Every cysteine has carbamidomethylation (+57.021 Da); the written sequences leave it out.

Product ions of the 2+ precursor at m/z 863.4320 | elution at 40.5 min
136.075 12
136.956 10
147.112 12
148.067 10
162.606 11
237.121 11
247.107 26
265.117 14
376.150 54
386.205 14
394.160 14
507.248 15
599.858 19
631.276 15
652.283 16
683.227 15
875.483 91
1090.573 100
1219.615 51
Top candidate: YTELESQGTTVIQEK
Reliability: 0.90
Molecular formula: C74H120N18O29; Calculated monoisotopic mass: 1724.8469 Da; Explained intensity: 81%; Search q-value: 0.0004; Neutral mass: 1724.849 Da; Stretches of unproven order: Y1-T2, S6-Q7, G8-E14
Assigned peaks: 1090.57 is y10, 875.48 is y8, 376.15 is b3-H2O, 1219.62 is y11, 247.11 is b2-H2O, 507.25 is b4, 386.21 is y3-H2O, 265.12 is b2, 394.16 is b3, 136.08 is Imm-Y, 147.11 is y1, 237.12 is a2

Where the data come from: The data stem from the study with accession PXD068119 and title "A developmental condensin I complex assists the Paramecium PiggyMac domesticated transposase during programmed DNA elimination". Sample from Paramecium tetraurelia. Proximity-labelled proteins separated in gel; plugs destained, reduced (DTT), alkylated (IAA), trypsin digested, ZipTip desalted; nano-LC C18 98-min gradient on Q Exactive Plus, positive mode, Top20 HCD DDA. Enzyme: trypsin.